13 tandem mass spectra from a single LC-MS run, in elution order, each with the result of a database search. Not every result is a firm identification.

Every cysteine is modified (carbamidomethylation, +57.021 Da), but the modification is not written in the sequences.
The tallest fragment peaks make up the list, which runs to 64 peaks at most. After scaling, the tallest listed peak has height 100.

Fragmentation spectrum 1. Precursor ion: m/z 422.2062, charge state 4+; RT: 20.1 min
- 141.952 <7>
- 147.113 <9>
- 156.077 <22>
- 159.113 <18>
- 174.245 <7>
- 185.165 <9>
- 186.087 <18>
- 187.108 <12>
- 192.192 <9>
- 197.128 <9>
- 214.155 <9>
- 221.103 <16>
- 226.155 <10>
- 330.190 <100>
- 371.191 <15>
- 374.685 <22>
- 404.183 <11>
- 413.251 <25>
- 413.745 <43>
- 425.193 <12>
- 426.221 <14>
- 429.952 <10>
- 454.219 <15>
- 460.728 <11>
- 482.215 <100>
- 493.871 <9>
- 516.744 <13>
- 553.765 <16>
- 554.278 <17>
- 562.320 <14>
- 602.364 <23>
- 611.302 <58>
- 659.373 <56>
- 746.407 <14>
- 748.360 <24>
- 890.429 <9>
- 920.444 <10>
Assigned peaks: b2 221.103, y6++ 374.685, b4 425.193, y3 426.221, a5 454.219, y8++ 460.728, b5 482.215, y4 554.278, y5 611.302, y6 748.360, y8 920.444
Proposed peptide: [+26.0157]-HGFGGVGQATHGQHNR
Probability correct: 80%
Alternatives: another sequence or form [20%]

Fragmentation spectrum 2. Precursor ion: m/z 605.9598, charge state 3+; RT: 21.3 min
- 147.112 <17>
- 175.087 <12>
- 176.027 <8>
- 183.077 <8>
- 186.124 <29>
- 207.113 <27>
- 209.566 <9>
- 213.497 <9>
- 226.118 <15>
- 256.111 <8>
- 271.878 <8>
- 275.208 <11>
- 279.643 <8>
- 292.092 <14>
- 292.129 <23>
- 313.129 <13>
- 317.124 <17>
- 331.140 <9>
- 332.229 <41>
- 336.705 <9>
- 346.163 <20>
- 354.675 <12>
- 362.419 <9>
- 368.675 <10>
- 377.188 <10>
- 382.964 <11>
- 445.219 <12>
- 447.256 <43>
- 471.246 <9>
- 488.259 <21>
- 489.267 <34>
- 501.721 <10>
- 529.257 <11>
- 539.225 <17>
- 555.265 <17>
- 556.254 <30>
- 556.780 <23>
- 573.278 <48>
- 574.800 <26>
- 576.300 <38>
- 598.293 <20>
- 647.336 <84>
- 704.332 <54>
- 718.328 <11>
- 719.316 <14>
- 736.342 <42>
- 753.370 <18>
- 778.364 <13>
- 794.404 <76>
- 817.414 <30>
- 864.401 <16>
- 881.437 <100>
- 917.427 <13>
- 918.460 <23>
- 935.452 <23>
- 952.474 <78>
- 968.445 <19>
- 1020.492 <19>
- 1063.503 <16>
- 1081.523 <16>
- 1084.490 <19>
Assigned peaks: y1 147.112, internal GK 186.124, b2-NH3 226.118, y2 275.208, internal QY 292.129, internal NW[+15.9949] 317.124, internal W[+15.9949]Q 331.140, y3 332.229, b5++ 368.675, b3 445.219, y4 447.256, b4-H2O 555.265, b4-NH3 556.254, b4 573.278, y5 576.300, y6 647.336, b5-H2O 718.328, b5-NH3 719.316, b5 736.342, y13-H2O++ 778.364, y7 794.404, b6 864.401, y8 881.437, b7-H2O 917.427, y9 952.474, y10-NH3 1063.503
Proposed peptide: KNW[+15.9949]QYQASFAEDGKK
Probability correct: 75%
Alternatives: another sequence or form [25%]

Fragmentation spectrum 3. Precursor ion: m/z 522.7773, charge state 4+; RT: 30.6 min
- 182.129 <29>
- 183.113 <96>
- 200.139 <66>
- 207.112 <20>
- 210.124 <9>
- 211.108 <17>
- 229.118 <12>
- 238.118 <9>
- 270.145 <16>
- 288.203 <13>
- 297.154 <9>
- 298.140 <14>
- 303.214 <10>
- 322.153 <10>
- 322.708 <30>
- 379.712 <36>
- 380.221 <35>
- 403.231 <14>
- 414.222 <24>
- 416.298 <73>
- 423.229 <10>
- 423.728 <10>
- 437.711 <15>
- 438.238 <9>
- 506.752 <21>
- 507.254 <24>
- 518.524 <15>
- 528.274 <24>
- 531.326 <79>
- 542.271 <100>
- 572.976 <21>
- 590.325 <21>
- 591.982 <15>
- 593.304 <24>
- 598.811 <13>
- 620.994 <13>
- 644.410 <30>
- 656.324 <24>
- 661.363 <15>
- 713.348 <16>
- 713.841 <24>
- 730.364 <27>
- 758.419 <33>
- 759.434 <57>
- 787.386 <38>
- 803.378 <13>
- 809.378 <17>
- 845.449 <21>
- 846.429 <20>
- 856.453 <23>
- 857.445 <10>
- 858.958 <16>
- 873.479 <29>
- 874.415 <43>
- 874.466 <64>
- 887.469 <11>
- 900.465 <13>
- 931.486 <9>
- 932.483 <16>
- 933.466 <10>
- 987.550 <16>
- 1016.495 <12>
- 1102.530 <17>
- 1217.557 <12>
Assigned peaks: a2 200.139, b2-H2O 210.124, b2-NH3 211.108, internal ID 229.118, b3-H2O 297.154, b3-NH3 298.140, y2 303.214, y5++ 322.708, y6++ 380.221, y3 416.298, b11-H2O++ 506.752, b11-H2O++ iso1 507.254, parent-NH3++++ 518.524, y4 531.326, b12-H2O++ 542.271, y16+++ 572.976, y17+++ 591.982, b13-H2O++ 598.811, y18+++ 620.994, y5 644.410, b14-H2O++ 656.324, b15-H2O++ 713.841, y6 759.434, y7-H2O 856.453, y7-NH3 857.445, y16++ 858.958, y7 874.466, y17++ 887.469, y8 987.550
Proposed peptide: QVSGGGGRPSFAIDN[+0.9840]LDIRK
Probability correct: 99%
Alternatives: nothing close

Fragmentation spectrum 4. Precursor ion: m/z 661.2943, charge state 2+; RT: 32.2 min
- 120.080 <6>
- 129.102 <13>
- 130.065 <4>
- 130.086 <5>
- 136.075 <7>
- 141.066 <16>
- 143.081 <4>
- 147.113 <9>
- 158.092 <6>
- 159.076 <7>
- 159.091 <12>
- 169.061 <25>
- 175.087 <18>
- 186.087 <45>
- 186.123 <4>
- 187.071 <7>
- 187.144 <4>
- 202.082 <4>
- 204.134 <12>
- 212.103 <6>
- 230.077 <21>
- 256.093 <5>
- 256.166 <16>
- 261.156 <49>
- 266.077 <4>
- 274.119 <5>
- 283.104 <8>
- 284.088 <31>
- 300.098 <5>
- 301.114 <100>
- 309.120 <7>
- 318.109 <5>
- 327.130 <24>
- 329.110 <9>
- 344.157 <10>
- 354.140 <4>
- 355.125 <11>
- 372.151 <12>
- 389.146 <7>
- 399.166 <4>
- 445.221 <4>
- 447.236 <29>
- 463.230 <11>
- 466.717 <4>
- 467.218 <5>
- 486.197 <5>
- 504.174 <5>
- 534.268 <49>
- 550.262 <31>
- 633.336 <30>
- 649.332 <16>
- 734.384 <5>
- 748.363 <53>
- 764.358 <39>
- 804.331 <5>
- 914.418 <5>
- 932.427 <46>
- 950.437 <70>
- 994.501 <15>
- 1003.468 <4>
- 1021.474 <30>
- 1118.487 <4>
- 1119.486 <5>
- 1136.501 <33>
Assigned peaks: y1-H2O 129.102, y1-NH3 130.086, y1 147.113, a2 158.092, internal DA-CO 159.076, immonium W 159.091, b2-NH3 169.061, b2 186.087, y2-H2O 186.123, internal DA 187.071, internal ND-CO 202.082, y2 204.134, internal ND 230.077, y3 261.156, internal AW[+15.9949] 274.119, b3-H2O 283.104, b3-NH3 284.088, b3 301.114, internal W[+15.9949]D 318.109, a4 344.157, b4-H2O 354.140, b4-NH3 355.125, b4 372.151, internal DAW[+15.9949] 389.146, y4 447.236, y8-H2O++ 466.717, internal DAW[+15.9949]D 504.174, y5 534.268, y6 633.336, y7 748.363, y8-H2O 932.427, y8 950.437, y9-H2O 1003.468, y9 1021.474, y10-H2O 1118.487, y10-H2O iso1 1119.486, y10 1136.501
Proposed peptide: ANDAW[+15.9949]DVSWGGK
Probability correct: 40%
Alternatives: ANDAWDVSW[+15.9949]GGK [30%]; another sequence or form [30%]

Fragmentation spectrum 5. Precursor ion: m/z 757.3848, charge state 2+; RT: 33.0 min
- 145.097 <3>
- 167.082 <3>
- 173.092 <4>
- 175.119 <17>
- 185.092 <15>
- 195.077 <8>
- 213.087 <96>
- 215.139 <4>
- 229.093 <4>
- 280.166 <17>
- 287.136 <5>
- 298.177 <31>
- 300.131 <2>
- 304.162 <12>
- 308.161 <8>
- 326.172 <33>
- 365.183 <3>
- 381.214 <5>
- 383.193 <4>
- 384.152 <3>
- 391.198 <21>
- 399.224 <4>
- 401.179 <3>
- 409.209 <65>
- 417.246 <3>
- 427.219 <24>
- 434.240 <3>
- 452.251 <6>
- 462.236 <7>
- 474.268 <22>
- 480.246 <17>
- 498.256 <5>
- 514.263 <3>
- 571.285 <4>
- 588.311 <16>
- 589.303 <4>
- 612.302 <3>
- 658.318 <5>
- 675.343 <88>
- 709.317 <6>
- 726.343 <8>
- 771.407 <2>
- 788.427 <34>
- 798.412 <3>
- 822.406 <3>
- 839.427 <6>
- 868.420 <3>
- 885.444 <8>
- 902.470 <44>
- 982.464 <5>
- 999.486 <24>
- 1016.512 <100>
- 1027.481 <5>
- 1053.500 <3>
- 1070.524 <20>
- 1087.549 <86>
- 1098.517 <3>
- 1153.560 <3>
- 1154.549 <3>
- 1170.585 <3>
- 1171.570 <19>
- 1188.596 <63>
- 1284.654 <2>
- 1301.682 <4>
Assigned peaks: internal TA-CO 145.097, internal TA 173.092, y1 175.119, a2 185.092, b2-H2O 195.077, b2 213.087, internal LT 215.139, internal NN 229.093, y2-NH3 287.136, a3 298.177, internal ANN 300.131, y2 304.162, b3-H2O 308.161, b3 326.172, a4 399.224, internal TANN 401.179, b4-H2O 409.209, y3 417.246, b4 427.219, y4 474.268, b5-H2O 480.246, b5 498.256, y5-NH3 571.285, y5 588.311, b6 612.302, y6-NH3 658.318, y6 675.343, b7-NH3 709.317, b7 726.343, y7-NH3 771.407, y7 788.427, b8-NH3 822.406, b8 839.427, y8-NH3 885.444, y8 902.470, y9-NH3 999.486, y9 1016.512, y10-NH3 1070.524, y10 1087.549, y11-H2O 1170.585, y11-NH3 1171.570, y11 1188.596, y12-NH3 1284.654, y12 1301.682
Proposed peptide: [+26.0157]-EGLTANNISNGIER
Probability correct: 85%
Alternatives: another sequence or form [15%]

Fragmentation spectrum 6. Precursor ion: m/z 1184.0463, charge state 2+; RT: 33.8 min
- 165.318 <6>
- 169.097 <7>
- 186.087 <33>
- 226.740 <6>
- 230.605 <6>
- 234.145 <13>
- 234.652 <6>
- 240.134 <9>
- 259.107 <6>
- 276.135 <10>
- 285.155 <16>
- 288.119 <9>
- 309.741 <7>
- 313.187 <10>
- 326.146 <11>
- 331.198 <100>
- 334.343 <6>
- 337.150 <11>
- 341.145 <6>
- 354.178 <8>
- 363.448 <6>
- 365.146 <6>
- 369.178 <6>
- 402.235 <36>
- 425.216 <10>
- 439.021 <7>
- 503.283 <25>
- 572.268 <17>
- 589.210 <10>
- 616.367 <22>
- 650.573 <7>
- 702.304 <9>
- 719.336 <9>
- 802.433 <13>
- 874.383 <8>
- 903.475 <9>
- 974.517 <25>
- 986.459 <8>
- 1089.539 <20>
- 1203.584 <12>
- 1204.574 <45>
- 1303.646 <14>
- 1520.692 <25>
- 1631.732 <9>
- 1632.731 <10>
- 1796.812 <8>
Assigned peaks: internal AP 169.097, b2 186.087, y2 234.145, internal FQ 276.135, b3 285.155, internal SAE 288.119, y3-H2O 313.187, y3 331.198, b4-H2O 354.178, y4 402.235, b5-H2O 425.216, y5 503.283, b6 572.268, y6 616.367, b7-NH3 702.304, b7 719.336, y8 802.433, y9 903.475, y10 974.517, y11 1089.539, y12 1204.574, y13 1303.646, y15 1520.692, y16-NH3 1631.732, y16-NH3 iso1 1632.731
Proposed peptide: ANVSAEFQGCVN[+0.9840]DATGEITAPSK
Probability correct: 98%
Alternatives: nothing close

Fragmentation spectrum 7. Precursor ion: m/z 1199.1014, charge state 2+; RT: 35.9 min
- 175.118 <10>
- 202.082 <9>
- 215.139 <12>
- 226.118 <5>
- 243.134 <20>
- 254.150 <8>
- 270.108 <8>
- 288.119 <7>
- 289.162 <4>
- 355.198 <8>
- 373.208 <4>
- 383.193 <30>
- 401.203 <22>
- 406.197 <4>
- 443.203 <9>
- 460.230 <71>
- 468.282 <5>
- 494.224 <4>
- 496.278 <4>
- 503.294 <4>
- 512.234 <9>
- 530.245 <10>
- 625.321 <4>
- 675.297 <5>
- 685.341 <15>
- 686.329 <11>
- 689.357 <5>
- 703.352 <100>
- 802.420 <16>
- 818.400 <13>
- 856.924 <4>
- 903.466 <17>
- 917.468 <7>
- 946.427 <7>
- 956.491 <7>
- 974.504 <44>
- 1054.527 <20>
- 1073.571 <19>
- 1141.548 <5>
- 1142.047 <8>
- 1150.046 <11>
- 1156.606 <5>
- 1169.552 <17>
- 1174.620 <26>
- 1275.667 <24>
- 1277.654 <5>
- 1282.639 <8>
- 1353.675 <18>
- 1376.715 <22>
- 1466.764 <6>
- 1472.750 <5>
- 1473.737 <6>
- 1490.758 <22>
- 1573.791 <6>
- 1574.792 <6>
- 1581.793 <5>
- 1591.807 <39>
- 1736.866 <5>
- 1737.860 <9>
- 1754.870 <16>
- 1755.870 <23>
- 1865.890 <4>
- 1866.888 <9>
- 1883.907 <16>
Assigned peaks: y1 175.118, a2 215.139, internal PQ 226.118, b2 243.134, internal EGT-H2O 270.108, internal EGT 288.119, a4 373.208, b4-H2O 383.193, b4 401.203, internal IEY 406.197, y3-H2O 460.230, b5-H2O 496.278, b6-H2O 625.321, y5-H2O 685.341, y5-NH3 686.329, y5 703.352, y6 802.420, y7 903.466, y8-H2O 956.491, y8 974.504, y9 1073.571, y10-H2O 1156.606, y10 1174.620, y11 1275.667, y12 1376.715, y13-H2O 1472.750, y13-NH3 1473.737, y13 1490.758, y14-H2O 1573.791, y14-NH3 1574.792, y14 1591.807, y15-H2O 1736.866, y15-H2O iso1 1737.860, y15 1754.870, y15 iso1 1755.870, y16-H2O 1865.890, y16-NH3 1866.888, y16 1883.907
Proposed peptide: IEGTIEYTNTTTVATVPQW[+15.9949]TR
Probability correct: 70%
Alternatives: IEGTIEYTNTTTVATVP[+15.9949]QWTR [5%]; another sequence or form [25%]

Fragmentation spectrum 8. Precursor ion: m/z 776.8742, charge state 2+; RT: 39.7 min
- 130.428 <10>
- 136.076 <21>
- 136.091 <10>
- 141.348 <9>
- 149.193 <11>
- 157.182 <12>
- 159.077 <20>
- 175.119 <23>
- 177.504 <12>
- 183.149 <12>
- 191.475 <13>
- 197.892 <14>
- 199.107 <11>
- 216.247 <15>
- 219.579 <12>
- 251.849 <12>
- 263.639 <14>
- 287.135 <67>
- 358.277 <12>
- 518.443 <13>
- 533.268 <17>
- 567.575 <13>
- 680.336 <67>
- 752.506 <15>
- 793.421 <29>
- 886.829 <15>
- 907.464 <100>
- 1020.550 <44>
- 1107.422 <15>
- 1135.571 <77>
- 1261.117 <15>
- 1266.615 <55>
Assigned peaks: b2 159.077, y1 175.119, b3 287.135, y4 533.268, y5 680.336, y6 793.421, y7 907.464, y8 1020.550, y9 1135.571, y10 1266.615
Proposed peptide: TGQMDINIFNE[+14.0157]TR
Probability correct: 85%
Alternatives: another sequence or form [15%]

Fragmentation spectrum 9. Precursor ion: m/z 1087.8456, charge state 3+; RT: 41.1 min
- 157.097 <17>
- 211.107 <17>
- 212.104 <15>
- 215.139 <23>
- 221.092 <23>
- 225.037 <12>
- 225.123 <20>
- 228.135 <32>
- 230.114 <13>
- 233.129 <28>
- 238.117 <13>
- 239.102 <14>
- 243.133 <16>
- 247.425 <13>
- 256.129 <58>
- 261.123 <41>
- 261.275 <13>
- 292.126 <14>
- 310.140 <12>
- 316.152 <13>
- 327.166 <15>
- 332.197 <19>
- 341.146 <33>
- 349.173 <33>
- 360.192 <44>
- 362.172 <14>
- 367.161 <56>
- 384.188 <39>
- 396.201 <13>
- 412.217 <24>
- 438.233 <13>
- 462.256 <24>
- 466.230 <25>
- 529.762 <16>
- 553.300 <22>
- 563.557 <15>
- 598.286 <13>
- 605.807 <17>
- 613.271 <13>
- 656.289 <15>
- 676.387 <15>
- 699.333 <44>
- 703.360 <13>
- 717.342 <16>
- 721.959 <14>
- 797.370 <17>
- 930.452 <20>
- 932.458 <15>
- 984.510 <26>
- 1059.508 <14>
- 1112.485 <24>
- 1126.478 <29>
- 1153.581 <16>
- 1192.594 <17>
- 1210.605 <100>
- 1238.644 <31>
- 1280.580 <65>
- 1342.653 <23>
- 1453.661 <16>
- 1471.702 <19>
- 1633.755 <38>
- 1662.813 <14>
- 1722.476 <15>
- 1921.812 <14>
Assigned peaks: internal GV 157.097, internal TAG-H2O 212.104, internal TI 215.139, internal LE-H2O 225.123, a2 228.135, internal TAG 230.114, internal PY-CO 233.129, b2-H2O 238.117, b2-NH3 239.102, internal LE 243.133, b2 256.129, internal PY 261.123, b3-NH3 310.140, internal VDT 316.152, b3 327.166, y3 349.173, internal PYV 360.192, internal TPY 362.172, b4-NH3 367.161, b4 384.188, y4 462.256, b5-NH3 466.230, b6 598.286, y11++ 605.807, y6 676.387, b7 699.333, internal PYVLED 717.342, y9 984.510, b11-H2O 1153.581, y11-H2O 1192.594, y11 1210.605, y13-NH3 1453.661, y14 1633.755
Proposed peptide: [+26.0157]-QTAGVDTPYVLEDNVYEMPEGNHTIISDK
Probability correct: 40%
Alternatives: another sequence or form [60%]

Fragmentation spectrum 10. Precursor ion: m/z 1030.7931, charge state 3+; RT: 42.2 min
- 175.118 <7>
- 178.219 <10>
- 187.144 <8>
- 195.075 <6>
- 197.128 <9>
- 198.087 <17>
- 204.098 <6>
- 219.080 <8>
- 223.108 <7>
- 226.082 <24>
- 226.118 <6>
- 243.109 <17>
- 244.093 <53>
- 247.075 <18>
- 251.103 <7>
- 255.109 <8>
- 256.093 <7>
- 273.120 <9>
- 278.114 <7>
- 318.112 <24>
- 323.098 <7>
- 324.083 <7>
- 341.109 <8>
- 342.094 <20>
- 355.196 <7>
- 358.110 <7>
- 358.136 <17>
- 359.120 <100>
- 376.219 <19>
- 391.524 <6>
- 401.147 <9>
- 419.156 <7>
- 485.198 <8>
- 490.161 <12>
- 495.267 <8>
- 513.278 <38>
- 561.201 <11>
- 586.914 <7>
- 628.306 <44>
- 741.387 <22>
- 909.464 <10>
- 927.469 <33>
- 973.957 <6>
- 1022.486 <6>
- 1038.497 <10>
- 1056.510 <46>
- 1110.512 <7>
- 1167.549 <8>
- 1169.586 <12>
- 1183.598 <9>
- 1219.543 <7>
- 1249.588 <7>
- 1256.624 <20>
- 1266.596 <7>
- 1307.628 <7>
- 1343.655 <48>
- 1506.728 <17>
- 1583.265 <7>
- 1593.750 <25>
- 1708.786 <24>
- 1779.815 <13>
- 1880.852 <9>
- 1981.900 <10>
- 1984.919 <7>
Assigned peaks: internal DM-CO 219.080, internal SY-CO 223.108, b2-H2O 226.082, b2 244.093, internal DM 247.075, internal SY 251.103, internal NGT-H2O 255.109, internal NGT 273.120, internal YN 278.114, internal DMA 318.112, b3-H2O 341.109, b3-NH3 342.094, b3 359.120, y4 376.219, b4 490.161, y5-H2O 495.267, y5 513.278, b5 561.201, y6 628.306, y7 741.387, y8-H2O 909.464, y8 927.469, y9-H2O 1038.497, y9 1056.510, y10 1169.586, y11 1256.624, y12 1343.655, y13 1506.728, y14 1593.750, y15 1708.786, y16 1779.815, y17 1880.852, y18 1981.900
Proposed peptide: N[+0.9840]QDMAYNGTITTADSYSSIEWLDHSAAK
Probability correct: 50%
Alternatives: NQ[+0.9840]DMAYNGTITTADSYSSIEWLDHSAAK [20%]; another sequence or form [30%]

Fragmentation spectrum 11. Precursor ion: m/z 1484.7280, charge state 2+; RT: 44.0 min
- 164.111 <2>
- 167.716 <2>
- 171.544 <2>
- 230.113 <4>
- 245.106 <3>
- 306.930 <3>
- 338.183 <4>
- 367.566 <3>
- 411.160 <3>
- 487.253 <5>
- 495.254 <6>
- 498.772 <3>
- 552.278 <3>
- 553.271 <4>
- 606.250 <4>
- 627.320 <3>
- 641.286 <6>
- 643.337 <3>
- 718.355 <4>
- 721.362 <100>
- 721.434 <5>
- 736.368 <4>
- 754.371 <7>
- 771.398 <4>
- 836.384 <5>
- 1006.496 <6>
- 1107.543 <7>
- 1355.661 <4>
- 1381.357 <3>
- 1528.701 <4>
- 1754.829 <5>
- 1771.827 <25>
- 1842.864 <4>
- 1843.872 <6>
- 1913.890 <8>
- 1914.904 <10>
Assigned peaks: internal TQ 230.113, y2 338.183, b5 487.253, y4 553.271, b7-NH3 641.286, y6 721.362, b8-NH3 754.371, b8 771.398, y7 836.384, y9 1006.496, y10 1107.543, y12 1355.661, y13-NH3 1528.701, y15 1771.827, y16 1842.864, y16 iso1 1843.872, y17 1913.890, y17 iso1 1914.904
Proposed peptide: GTTQVGNIQGVAAPEW[+3.9949]TFTGLDPATNYR
Probability correct: 40%
Alternatives: another sequence or form [60%]

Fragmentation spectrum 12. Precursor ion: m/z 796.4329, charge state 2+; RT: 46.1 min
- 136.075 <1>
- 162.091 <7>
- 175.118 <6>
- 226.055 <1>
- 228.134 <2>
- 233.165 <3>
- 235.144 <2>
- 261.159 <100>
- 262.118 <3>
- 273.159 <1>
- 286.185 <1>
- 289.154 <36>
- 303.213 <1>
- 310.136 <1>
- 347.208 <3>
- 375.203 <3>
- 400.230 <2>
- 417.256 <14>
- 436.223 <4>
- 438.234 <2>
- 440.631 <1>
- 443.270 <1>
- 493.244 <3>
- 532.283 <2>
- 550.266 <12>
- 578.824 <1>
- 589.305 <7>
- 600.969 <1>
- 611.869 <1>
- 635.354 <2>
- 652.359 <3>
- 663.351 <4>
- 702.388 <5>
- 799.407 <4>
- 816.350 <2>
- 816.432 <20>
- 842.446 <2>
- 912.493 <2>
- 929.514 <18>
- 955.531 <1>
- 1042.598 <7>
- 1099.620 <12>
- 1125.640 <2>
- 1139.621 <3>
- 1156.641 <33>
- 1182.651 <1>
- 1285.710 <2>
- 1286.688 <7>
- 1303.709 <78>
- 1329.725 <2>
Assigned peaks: immonium Y 136.075, a1 162.091, y1 175.118, internal IN 228.134, a2 261.159, internal FGG 262.118, y2-NH3 286.185, b2 289.154, y2 303.213, internal FGGL 375.203, y3-NH3 400.230, y3 417.256, b3 436.223, b4 493.244, y4 532.283, b5 550.266, y11++ 578.824, y5 589.305, a6 635.354, y12++ 652.359, b6 663.351, y6 702.388, y7-NH3 799.407, y7 816.432, y8-NH3 912.493, y8 929.514, y9 1042.598, y10 1099.620, y11-NH3 1139.621, y11 1156.641, y12-H2O 1285.710, y12-NH3 1286.688, y12 1303.709
Proposed peptide: [+26.0157]-YVFGGLINLGDNKR
Probability correct: 80%
Alternatives: another sequence or form [20%]

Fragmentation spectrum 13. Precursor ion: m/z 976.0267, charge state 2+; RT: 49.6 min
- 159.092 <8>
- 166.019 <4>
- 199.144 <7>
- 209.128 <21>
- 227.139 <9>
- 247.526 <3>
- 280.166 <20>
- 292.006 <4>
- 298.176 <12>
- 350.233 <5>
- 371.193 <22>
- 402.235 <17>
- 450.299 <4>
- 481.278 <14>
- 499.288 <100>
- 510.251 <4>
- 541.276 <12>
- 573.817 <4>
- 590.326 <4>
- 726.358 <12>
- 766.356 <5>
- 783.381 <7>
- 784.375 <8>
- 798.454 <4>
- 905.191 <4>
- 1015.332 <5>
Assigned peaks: immonium W 159.092, a2 199.144, b2-H2O 209.128, b2 227.139, b3-H2O 280.166, b3 298.176, y4 402.235, y5-H2O 481.278, y5 499.288, b5 541.276, b7 726.358, b8-NH3 766.356, b8 783.381, y7 798.454
Proposed peptide: [+26.0157]-VTAWGNAGIGSIWLPPASK
Probability correct: 40%
Alternatives: another sequence or form [60%]

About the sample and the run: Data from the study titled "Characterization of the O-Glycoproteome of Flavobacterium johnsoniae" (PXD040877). Organism(s): Flavobacterium johnsoniae UW101. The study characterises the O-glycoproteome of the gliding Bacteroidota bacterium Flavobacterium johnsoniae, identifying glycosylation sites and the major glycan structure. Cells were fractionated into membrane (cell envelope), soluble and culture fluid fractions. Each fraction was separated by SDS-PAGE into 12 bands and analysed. Sample details: strain: UW101; extract: SDS-PAGE gel bands, trypsin digest. The peptides result from digestion with trypsin. Mass spectrometer used: Orbitrap Fusion Lumos.